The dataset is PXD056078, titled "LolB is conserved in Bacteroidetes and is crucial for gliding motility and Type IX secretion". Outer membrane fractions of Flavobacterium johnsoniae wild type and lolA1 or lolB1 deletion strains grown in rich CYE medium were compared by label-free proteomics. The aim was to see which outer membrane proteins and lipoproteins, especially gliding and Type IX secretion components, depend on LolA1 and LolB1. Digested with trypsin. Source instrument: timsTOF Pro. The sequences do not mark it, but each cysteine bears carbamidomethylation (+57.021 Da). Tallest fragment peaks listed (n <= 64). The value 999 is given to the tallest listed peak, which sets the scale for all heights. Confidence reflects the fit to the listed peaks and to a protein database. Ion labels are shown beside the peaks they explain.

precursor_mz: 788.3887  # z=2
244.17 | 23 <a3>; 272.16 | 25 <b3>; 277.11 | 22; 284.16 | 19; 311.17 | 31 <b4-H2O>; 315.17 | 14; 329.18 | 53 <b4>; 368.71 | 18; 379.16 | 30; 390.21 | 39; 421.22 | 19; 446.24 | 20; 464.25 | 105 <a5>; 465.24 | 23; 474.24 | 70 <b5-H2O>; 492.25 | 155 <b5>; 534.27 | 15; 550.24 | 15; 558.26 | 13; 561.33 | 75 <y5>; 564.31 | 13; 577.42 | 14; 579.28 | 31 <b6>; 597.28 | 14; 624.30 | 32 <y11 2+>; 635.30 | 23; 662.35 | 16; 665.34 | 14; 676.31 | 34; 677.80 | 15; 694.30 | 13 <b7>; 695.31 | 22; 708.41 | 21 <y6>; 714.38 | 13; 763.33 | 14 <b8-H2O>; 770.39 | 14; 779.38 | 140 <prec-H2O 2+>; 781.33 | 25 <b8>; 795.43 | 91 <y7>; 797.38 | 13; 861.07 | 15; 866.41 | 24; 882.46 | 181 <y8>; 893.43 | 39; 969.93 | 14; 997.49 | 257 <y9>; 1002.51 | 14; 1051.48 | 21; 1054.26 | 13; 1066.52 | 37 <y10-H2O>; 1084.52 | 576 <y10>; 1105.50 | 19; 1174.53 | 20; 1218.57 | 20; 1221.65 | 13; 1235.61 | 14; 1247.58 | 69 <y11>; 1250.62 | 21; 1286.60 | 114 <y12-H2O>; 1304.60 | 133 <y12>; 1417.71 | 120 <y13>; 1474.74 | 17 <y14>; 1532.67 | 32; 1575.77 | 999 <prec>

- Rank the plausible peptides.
  1. TGIGYSN[Deamidated]SSFSSVLR	99%

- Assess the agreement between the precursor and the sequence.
  The m/z calculates to 788.3861, so the error is +3.3 ppm.

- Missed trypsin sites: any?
  None were missed.

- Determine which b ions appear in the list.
  b3, b4, b5, b6, b7 and b8.

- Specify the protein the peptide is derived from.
  TonB-dependent receptor (BKM63_07530, A0A1J7CMA9), residues 295 to 309; it is shared, with other genes numbering 1.